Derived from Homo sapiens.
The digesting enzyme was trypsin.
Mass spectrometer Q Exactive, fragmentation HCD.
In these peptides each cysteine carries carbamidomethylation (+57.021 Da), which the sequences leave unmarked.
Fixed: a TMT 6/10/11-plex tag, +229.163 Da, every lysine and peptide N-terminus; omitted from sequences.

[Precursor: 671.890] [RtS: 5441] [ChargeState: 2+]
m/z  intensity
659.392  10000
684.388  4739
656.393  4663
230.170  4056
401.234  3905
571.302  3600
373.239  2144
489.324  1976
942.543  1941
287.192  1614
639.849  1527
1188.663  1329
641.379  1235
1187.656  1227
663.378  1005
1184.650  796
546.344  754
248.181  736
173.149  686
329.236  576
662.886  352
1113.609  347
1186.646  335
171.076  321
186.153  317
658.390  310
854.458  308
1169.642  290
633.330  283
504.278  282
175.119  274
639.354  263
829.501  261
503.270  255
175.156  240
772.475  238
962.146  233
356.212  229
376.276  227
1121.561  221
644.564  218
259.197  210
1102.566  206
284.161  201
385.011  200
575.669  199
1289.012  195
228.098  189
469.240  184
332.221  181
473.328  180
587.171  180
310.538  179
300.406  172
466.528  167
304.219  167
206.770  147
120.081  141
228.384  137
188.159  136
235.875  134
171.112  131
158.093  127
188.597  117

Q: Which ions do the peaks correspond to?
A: 376.28: y1 +K; 489.32: y2 +P[Oxidation]; 546.34: y3 +G; 659.39: y4 +P[Oxidation]; 772.48: y5 +L; 829.50: y6 +G; 942.54: y7 +P[Oxidation]; 287.19: b1 +G; 401.23: b2 +N; 571.30: b4 +P[Oxidation]G; 684.39: b5 +L; 854.46: b7 +P[Oxidation]G; 641.38: y4-H2O; 259.20: a1; 373.24: a2; 656.39: a5; 662.89: p-H2O^2; 663.38: p-NH3^2; 171.08: internal P[Oxidation]G; 171.11: internal GL; 228.10: internal NP[Oxidation]; 284.16: internal P[Oxidation]GL; 230.17: intact tag

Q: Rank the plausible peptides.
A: {"GNP[Oxidation]GLP[Oxidation]GP[Oxidation]K": 0.90}

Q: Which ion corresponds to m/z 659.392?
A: m/z 659.392 is identified as y4, representing the last 4 residues (PGPK), charge 1+.

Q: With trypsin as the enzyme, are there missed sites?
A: None were missed.

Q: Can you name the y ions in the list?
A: y1, y2, y3, y4, y5, y6 and y7.